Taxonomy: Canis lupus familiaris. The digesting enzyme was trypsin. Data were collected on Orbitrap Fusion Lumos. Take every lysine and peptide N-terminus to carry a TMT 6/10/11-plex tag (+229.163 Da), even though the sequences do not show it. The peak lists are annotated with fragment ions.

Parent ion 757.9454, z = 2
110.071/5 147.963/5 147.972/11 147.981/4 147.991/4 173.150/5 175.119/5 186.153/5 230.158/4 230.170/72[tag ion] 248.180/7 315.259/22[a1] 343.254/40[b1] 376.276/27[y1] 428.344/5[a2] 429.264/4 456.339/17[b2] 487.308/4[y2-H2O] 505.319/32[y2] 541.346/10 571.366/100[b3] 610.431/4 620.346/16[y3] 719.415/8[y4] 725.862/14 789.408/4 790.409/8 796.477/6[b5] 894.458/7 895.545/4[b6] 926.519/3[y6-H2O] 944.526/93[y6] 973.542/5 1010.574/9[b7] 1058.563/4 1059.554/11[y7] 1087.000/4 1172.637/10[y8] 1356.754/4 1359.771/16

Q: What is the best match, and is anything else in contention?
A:
1. LIDPQVDEK (very high, 99%)